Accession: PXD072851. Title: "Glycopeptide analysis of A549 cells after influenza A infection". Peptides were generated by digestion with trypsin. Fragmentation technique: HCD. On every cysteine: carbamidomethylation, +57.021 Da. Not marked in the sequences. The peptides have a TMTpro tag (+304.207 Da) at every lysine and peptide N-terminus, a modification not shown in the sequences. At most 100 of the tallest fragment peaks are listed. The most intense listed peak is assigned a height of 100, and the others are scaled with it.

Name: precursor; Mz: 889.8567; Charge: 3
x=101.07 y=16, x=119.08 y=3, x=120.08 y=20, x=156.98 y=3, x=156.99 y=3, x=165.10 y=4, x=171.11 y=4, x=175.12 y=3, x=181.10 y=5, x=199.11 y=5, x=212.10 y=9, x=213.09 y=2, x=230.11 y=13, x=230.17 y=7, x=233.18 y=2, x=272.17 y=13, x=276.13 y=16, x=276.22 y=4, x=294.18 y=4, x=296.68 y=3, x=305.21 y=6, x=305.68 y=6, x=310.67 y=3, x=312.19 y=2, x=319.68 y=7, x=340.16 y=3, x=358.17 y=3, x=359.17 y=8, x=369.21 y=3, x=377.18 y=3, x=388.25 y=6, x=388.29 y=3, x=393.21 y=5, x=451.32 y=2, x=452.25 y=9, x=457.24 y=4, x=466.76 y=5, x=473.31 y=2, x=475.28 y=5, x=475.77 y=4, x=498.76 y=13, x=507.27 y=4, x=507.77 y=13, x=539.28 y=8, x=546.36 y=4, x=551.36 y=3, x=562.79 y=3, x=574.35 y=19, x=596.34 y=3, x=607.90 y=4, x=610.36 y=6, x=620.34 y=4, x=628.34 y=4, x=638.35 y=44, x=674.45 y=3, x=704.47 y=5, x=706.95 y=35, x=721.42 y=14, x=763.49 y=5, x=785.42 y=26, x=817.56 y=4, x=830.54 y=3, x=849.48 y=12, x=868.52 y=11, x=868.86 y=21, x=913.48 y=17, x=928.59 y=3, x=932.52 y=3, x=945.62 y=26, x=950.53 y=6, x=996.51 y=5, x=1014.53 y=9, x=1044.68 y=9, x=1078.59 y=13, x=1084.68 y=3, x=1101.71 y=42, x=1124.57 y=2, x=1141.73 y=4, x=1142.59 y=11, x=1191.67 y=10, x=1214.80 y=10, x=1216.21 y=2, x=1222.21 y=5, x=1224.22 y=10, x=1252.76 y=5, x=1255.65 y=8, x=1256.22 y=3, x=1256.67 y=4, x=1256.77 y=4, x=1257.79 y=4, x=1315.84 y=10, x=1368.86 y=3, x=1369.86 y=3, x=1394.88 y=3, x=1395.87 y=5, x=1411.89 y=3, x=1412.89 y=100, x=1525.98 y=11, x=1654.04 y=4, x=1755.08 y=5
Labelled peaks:
- 175.12: y1 +R
- 272.17: y2 +P
- 704.47: y3 +K
- 817.56: y4 +L
- 945.62: y6 +GA
- 473.31: y6²⁺
- 1044.68: y7 +V
- 1101.71: y8 +G
- 551.36: y8²⁺
- 1214.80: y9 +L
- 607.90: y9²⁺
- 1315.84: y10 +T
- 1412.89: y11 +P
- 706.95: y11²⁺
- 1525.98: y12 +L
- 763.49: y12²⁺
- 1654.04: y13 +Q
- 1755.08: y14 +T
- 452.25: b1 +M[Oxidation]
- 539.28: b2 +S
- 638.35: b3 +V
- 785.42: b4 +F
- 913.48: b5 +Q
- 1014.53: b6 +T
- 1142.59: b7 +Q
- 928.59: y6-NH3
- 1084.68: y8-NH3
- 1394.88: y11-H2O
- 1395.87: y11-NH3
- 475.28: b2-CH4SO
- 574.35: b3-CH4SO
- 620.34: b3-H2O
- 721.42: b4-CH4SO
- 849.48: b5-CH4SO
- 950.53: b6-CH4SO
- 996.51: b6-H2O
- 1078.59: b7-CH4SO
- 1124.57: b7-H2O
- 1191.67: b8-CH4SO
- 610.36: a3
- 868.52: parent-CH4SO³⁺
- 171.11: int(LG)
- 181.10: int(PT-H2O)
- 199.11: int(PT)
- 212.10: int(QT-H2O)
- 230.11: int(QT)
- 276.13: int(FQ)
- 294.18: int(LPT-H2O)
- 312.19: int(LPT)
- 340.16: int(QTQ-H2O)
- 358.17: int(QTQ)
- 359.17: int(FQT-H2O)
- 369.21: int(PTLG)
- 377.18: int(FQT)
- 674.45: int(GALK)
- 101.07: immonium Q
- 120.08: immonium F
- 305.21: tag ion
- 868.86: parent-CH4SO³⁺ iso1
Proposed sequence: M[Oxidation]SVFQTQLPTLGVGALKPR
ID confidence: confident, 99%
Modifications: oxidation on M1; Chemical formula: C108[13C]14H205N27[15N]4O32S; Theoretical neutral mass: 2666.5439 Da; Precursor mass error: +1.6 ppm; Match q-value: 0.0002; From protein: Protein transport protein Sec24A (SEC24A, O95486); Observed mass: 2666.548 Da; Residues the ladder does not order: G14-A15